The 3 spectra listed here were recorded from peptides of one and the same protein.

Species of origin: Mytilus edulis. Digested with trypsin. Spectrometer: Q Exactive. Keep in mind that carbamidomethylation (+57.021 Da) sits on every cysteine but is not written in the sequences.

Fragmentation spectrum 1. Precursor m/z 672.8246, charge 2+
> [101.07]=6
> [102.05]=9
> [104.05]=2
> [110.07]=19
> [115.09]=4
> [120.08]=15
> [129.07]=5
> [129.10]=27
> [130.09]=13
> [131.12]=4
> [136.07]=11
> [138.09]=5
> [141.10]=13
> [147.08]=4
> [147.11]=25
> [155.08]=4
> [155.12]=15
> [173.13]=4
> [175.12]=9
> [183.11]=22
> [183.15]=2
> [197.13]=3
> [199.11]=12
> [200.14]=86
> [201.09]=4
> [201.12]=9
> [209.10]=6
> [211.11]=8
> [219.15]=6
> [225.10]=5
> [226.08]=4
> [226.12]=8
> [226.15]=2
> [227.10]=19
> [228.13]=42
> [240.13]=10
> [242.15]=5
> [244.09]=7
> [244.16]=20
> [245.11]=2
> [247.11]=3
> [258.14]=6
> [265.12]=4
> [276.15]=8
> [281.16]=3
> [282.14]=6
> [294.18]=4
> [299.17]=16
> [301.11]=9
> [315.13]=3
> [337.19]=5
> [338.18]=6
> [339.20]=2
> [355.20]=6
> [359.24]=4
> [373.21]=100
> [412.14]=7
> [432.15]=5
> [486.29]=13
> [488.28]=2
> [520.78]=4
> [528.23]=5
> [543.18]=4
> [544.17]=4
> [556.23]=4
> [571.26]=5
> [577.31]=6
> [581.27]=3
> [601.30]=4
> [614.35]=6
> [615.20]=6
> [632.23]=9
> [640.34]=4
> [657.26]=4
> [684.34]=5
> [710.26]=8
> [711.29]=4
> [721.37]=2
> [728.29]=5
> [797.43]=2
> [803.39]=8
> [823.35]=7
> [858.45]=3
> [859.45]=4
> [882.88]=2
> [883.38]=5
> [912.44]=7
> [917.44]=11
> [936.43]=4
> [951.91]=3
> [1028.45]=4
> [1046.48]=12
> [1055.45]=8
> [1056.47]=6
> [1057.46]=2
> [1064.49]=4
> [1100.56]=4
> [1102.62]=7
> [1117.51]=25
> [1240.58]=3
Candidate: NLAENEGMIPEK - confident
Peak assignments:
147.11,y1
276.15,y2
373.21,y3
486.29,y4
803.39,y7
917.44,y8
1046.48,y9
1117.51,y10
228.13,b2
299.17,b3
129.10,y1-H2O
130.09,y1-NH3
258.14,y2-H2O
355.20,y3-H2O
211.11,b2-NH3
281.16,b3-H2O
282.14,b3-NH3
711.29,b7-NH3
200.14,a2
199.11,PE-CO internal
201.09,AE internal
226.08,EN-H2O internal
227.10,PE internal
244.09,EN internal
301.11,NEG internal
432.15,NEGM internal
102.05,imm E
104.05,imm M

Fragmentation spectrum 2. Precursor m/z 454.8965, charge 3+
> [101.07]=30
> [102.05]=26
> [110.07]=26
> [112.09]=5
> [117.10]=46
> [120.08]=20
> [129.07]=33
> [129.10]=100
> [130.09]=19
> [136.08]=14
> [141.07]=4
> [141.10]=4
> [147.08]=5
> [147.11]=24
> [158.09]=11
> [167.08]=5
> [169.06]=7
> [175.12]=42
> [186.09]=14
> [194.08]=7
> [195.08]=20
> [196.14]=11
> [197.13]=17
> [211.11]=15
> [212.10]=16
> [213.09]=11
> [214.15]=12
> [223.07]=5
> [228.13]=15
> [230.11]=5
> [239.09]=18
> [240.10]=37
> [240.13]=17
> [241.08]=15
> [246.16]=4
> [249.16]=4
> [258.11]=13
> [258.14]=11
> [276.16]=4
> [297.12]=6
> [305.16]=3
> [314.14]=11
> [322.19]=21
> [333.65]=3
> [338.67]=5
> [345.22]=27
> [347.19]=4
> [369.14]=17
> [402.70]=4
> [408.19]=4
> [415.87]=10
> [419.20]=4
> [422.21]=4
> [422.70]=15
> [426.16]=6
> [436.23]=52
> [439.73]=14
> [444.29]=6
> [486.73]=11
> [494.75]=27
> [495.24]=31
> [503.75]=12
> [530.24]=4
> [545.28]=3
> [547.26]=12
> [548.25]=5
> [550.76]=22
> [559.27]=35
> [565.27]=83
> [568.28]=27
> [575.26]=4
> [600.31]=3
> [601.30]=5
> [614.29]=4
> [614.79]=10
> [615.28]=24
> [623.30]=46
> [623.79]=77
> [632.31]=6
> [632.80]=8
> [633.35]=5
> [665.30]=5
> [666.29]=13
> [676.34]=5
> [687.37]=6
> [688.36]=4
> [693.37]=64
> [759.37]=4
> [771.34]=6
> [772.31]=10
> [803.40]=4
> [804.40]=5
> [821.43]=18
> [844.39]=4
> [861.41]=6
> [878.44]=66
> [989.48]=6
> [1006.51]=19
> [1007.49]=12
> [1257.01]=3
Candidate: VQEQGQKENFR - confident
Peak assignments:
175.12,y1
322.19,y2
436.23,y3
565.27,y4
693.37,y5
347.19,y5++
821.43,y6
878.44,y7
439.73,y7++
1006.51,y8
503.75,y8++
568.28,y9++
632.31,y10++
228.13,b2
158.09,y1-NH3
305.16,y2-NH3
419.20,y3-NH3
547.26,y4-H2O
676.34,y5-NH3
338.67,y5-NH3++
804.40,y6-NH3
402.70,y6-NH3++
861.41,y7-NH3
989.48,y8-NH3
494.75,y8-H2O++
495.24,y8-NH3++
559.27,y9-H2O++
623.30,y10-H2O++
623.79,y10-NH3++
211.11,b2-NH3
186.09,QG internal
230.11,QE-CO internal
240.10,QE-H2O internal
240.13,KE-H2O internal
258.11,QE internal
258.14,KE internal
314.14,QGQ internal
101.07,imm Q
102.05,imm E
112.09,imm R-NH3
120.08,imm F

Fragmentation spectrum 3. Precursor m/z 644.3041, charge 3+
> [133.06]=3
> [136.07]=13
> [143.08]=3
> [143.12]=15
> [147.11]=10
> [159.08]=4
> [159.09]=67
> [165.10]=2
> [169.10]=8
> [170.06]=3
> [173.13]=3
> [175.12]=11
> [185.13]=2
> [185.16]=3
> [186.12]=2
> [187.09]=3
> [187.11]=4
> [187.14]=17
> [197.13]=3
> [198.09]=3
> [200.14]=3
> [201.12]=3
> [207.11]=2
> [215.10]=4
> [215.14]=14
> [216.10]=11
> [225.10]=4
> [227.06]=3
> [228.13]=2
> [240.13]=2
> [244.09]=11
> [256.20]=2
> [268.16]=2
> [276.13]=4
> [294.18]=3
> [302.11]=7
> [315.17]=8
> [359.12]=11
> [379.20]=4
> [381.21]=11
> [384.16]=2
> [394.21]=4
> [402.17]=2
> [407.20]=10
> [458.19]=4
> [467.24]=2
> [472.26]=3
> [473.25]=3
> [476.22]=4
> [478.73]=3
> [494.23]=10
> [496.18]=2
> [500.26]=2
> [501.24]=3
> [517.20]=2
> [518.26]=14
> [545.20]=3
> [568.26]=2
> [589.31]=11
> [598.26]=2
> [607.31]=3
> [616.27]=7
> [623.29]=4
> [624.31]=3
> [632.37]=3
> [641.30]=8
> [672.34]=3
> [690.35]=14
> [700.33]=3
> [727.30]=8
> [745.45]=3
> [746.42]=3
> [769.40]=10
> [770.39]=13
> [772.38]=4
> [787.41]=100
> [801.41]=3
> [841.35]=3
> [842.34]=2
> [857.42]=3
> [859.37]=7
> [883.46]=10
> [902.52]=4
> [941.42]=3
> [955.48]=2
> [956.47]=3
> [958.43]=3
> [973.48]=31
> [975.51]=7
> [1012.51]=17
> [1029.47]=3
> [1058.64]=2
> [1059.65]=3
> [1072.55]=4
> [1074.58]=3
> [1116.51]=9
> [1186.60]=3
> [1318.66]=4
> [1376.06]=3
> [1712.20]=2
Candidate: VDQDWTNVWPTAHSFK - fairly confident
Peak assignments:
147.11,y1
294.18,y2
381.21,y3
518.26,y4
589.31,y5
690.35,y6
787.41,y7
394.21,y7++
973.48,y8
1072.55,y9
1186.60,y10
215.10,b2
458.19,b4
859.37,b7
958.43,b8
500.26,y4-H2O
501.24,y4-NH3
672.34,y6-H2O
769.40,y7-H2O
770.39,y7-NH3
955.48,y8-H2O
956.47,y8-NH3
478.73,y8-NH3++
727.30,b6-H2O
841.35,b7-H2O
842.34,b7-NH3
187.11,a2
315.17,a3
198.09,TN-H2O internal
216.10,TN internal
225.10,HS internal
244.09,DQ internal
302.11,DW internal
359.12,DQD internal
384.16,WTN-H2O internal
402.17,WTN internal
407.20,PTAH internal
494.23,PTAHS internal
517.20,DWTN internal
545.20,DQDW internal
641.30,PTAHSF internal
159.09,imm W

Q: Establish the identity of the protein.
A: MRPS35 (MEDL_56066, A0A8S3UMS9).

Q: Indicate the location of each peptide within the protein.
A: VQEQGQKENFR (31-41), VDQDWTNVWPTAHSFK (74-89), NLAENEGMIPEK (104-115).

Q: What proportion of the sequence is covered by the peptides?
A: covered=39; length=310 residues; coverage=13%